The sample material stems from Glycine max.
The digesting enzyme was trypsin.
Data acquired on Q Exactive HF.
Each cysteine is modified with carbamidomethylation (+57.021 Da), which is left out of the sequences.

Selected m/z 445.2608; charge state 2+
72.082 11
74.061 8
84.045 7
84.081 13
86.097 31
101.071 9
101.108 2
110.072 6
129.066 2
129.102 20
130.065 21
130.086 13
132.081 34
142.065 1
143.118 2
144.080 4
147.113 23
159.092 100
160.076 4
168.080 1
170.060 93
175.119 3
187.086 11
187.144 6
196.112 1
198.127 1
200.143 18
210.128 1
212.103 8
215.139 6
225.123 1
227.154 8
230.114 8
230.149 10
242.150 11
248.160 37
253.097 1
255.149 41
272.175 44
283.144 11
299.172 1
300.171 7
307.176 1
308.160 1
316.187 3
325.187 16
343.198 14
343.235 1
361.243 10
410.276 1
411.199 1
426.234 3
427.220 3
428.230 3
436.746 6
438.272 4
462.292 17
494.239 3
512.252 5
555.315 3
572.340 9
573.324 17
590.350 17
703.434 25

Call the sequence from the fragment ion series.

With a charge of 2+, the precursor at m/z 445.2608 amounts to 888.507 Da as a neutral molecule.

y series, reading in from the C-terminus, initial value water plus a proton (19.018):
y1 147.113: +128.095 = K
y2 248.160: +101.047 = T
y3 361.243: +113.083 = L/I
y4 462.292: +101.049 = T
y5 590.350: +128.058 = Q
y6 703.434: +113.084 = L/I
Last y ion to MH+: 186.08 = W

b ions, from the N-terminus, starting at a proton (1.007):
b2 300.171: +299.164 = a gap, perhaps L/I + W
b3 428.230: +128.059 = Q

The peptide comes out as WLQTITK, calculated mass 888.507 Da. The steps do not tell L from I, so the letters chosen there are not shown by the ladders.

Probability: 99%
Marked peaks:
immonium T: 74.061
immonium Q-NH3: 84.045
immonium K-NH3: 84.081
immonium L/I: 86.097
immonium Q: 101.071
immonium K: 101.108
y1-H2O: 129.102
y1-NH3: 130.086
y1: 147.113
immonium W: 159.092
TI-CO internal: 187.144
QT-H2O internal: 212.103
TI internal: 215.139
QT internal: 230.114
y2-H2O: 230.149
LQ internal: 242.150
y2: 248.160
a2: 272.175
b2: 300.171
TIT internal: 316.187
LQT-H2O internal: 325.187
LQT internal: 343.198
y3-H2O: 343.235
y3: 361.243
b3-NH3: 411.199
b3: 428.230
prec-NH3^2: 436.746
y4: 462.292
b4-NH3: 512.252
y5-H2O: 572.340
y5-NH3: 573.324
y5: 590.350
y6: 703.434